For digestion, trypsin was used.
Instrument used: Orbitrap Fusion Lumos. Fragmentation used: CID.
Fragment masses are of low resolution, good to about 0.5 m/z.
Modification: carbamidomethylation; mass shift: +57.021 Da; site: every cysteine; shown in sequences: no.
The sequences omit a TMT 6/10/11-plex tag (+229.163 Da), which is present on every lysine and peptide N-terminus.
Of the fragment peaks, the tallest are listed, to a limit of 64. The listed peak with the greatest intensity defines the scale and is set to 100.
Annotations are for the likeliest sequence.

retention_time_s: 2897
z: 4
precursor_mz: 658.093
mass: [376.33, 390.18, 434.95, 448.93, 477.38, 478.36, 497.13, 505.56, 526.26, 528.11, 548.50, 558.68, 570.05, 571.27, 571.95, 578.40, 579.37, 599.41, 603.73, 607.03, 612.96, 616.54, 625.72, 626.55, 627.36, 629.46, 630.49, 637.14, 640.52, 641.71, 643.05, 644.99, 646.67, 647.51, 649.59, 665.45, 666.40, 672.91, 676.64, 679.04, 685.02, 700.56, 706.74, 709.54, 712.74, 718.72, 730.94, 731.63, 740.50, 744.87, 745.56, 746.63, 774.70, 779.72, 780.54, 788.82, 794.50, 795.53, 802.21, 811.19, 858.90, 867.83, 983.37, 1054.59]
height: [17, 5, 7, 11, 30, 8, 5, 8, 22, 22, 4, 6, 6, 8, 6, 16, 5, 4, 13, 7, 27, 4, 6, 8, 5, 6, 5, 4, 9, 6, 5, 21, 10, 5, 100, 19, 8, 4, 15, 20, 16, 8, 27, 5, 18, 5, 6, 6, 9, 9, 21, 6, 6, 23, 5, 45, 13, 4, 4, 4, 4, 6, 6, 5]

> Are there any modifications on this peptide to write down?
No, nothing to report.

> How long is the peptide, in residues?
18 residues.

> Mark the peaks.
376.33 [y1 +K]; 477.38 [y2 +T]; 578.40 [y3 +T]; 665.45 [y4 +S]; 794.50 [y5 +E]; 1054.59 [y7 +PY]; 528.11 [y7^2+]; 599.41 [b3 +QLQ]; 448.93 [b5^2+ +CH]; 676.64 [b9^2+]; 744.87 [b10^2+ +H]; 788.82 [b11^2+ +S]; 526.26 [b11^3+]; 612.96 [b13^3+ +PY]; 685.02 [b15^3+ +ES]; 478.36 [y2 13C]; 579.37 [y3 13C]; 666.40 [y4 13C]; 795.53 [y5 13C]

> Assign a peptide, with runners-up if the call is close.
QLQCHLENVHSPYESTTK
Probability correct: 99%